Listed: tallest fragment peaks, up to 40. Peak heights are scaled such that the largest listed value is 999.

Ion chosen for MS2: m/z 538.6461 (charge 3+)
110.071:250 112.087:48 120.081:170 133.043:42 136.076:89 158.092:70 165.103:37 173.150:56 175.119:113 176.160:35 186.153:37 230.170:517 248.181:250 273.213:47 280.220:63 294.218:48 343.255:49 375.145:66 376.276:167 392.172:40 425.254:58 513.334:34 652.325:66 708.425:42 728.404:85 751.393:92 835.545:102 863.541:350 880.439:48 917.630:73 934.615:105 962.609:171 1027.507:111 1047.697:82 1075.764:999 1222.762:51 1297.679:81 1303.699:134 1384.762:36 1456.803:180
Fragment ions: 175.12: y1 +R | 392.17: y3 +C[Carbamidomethyl]G | 652.33: y5 +LF | 751.39: y6 +V | 880.44: y7 +E | 1027.51: y8 +F | 294.22: b1^2 +[TMT6plex]-K[TMT6plex] | 863.54: b3 +FE | 962.61: b4 +V | 1222.76: b6 +LF | 158.09: y1-NH3 | 375.15: y3-NH3 | 835.55: a3 | 934.62: a4 | 112.09: R-NH3 immonium | 120.08: F immonium | 133.04: C(cam) immonium | 230.17: whole tag
Leading candidate: [TMT6plex]-K[TMT6plex]FEVLFC[Carbamidomethyl]GR (confident, 99%)
Molecular formula: C69[13C]8H122N16[15N]2O17S
Calculated mass: 1612.9165 Da
Matched intensity: 43%
Bond coverage: 6 of 8
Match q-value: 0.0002
From protein: TBC1 domain family member 1 (TBC1D1, Q86TI0)
Protein positions: 172-180
Organism: Homo sapiens
Precursor neutral mass: 1612.916 Da

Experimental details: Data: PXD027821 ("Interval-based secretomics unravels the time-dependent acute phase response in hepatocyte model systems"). The biological material was derived from Homo sapiens. Experimental condition: material: secretome (cell culture supernatant). Proteins were digested with trypsin. Measurements were performed with Q Exactive as the instrument.